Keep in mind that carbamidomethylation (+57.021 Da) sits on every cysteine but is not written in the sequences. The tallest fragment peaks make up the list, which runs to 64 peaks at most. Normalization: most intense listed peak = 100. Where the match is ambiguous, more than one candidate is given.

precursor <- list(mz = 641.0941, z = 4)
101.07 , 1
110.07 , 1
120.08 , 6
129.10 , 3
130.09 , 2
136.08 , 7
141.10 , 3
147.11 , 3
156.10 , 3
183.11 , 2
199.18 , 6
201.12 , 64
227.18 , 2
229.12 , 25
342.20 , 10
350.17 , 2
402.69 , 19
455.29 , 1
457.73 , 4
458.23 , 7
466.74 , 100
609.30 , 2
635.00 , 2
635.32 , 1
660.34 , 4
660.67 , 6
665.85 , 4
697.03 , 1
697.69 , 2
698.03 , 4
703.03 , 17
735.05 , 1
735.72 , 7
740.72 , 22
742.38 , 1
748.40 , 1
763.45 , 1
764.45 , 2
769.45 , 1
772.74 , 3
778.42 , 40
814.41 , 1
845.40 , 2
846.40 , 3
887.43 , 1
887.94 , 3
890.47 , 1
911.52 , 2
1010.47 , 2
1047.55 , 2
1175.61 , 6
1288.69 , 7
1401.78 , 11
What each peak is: immonium Q at 101.07; y_1-H2O+ at 129.10; y_1-NH3+ at 130.09; immonium Y at 136.08; y_1+ at 147.11; internal IL-CO at 199.18; a_2+ at 201.12; internal IL at 227.18; b_2+ at 229.12; b_3+ at 342.20; b_4+ at 455.29; y_7-H2O++ at 457.73; y_7-NH3++ at 458.23; y_7++ at 466.74; y_10++ at 609.30; y_16+++ at 660.34; y_16+++ M+1 at 660.67; y_11++ at 665.85; y_17+++ at 703.03; y_18+++ at 740.72; y_19+++ at 778.42
Possible sequences:
1. DILIQYDRTLLVADPRRCESK - strong
Monoisotopic mass: 2560.3432 Da | Explained intensity: 76% | Bonds covered: 8 of 20 | Protein's organism: Homo sapiens | Observed mass: 2560.347 Da | Residues the ladder does not order: D1-I2, Y6-L10, V12-D14, P15-S20

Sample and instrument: Material from Homo sapiens was analysed. Conditions of this sample: method: Q Exactive, LC-MS/MS. The enzyme used for digestion was trypsin. Precursors were fragmented using HCD.